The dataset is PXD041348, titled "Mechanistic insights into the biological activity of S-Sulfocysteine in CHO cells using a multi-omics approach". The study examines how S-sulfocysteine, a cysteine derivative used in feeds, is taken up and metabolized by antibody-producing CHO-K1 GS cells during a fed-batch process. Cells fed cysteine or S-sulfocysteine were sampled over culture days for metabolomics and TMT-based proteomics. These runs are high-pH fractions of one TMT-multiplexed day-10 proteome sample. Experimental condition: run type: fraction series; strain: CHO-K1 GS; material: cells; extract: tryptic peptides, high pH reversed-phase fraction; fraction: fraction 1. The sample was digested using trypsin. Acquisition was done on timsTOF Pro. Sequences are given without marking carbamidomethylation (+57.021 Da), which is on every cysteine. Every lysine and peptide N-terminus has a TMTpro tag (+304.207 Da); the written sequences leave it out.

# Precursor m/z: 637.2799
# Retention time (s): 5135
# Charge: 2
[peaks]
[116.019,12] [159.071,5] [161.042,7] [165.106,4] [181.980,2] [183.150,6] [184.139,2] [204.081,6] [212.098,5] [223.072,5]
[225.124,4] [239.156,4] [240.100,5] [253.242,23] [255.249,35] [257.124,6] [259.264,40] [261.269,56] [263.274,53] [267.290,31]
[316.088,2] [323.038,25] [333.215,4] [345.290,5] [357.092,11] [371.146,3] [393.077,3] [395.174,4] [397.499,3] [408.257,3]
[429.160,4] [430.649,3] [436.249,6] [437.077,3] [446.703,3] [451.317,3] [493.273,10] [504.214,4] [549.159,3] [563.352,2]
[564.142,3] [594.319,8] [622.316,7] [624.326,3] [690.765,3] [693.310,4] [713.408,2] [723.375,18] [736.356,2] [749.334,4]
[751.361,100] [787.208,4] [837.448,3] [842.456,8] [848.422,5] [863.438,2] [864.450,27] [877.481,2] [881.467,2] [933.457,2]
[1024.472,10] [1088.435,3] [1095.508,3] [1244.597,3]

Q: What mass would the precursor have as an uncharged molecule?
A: From (m/z − 1.00728) × 2 we get 1272.545 Da.

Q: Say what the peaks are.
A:
- a1, 408.257
- b1, 436.249
- b2, 493.273
- a3, 594.319
- b3, 622.316
- b4, 751.361
- b5, 864.450
- b6, 1024.472
- b7, 1095.508

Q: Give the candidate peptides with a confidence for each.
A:
#1 MGEEICAC (95%)

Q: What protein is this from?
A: Medium-chain acyl-CoA ligase ACSF2, mitochondrial (Acsf2, G3HBE7), residues 548 to 555; number of other genes with the same peptide: 1.

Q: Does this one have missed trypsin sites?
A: No missed cleavages.